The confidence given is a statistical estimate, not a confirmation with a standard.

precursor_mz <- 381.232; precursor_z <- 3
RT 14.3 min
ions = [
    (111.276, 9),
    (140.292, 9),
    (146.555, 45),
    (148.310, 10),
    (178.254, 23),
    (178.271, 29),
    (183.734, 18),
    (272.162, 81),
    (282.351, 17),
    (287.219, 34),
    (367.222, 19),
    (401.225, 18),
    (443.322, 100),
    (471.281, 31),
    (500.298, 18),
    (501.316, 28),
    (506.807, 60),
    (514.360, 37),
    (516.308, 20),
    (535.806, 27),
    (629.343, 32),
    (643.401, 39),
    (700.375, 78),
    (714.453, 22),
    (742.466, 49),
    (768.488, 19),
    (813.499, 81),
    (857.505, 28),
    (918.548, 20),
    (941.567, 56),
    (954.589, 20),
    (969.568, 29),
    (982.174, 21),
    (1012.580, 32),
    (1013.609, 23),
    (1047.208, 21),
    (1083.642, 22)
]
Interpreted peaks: 516.308: y5, 401.225: z4, 500.298: z5 +V, 629.343: z6 +E, 700.375: z7 +A, 969.568: z9 +LR, 287.219: c2 +RL, 443.322: c3 +R, 514.360: c4 +A, 643.401: c5 +E, 742.466: c6 +V, 813.499: c7 +A, 941.567: c8 +Q, 471.281: c8^2, 506.807: c9^2 +A
Best match: RLRAEVAQAK (99%)
Calculated mass: 1140.6727 Da
Matched intensity: 56%
Cleavages seen: 9 of 9
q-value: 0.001
Source protein: Activator of basal transcription 1 (ABT1, Q9ULW3)
Residues: 170-179

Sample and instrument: Sample from Homo sapiens. Conditions of this sample: clinical group: acute myeloid leukemia; extract: HLA-bound peptides (immunoprecipitation). Proteolytic digestion was not part of the sample preparation. Fragmentation type: EThcD.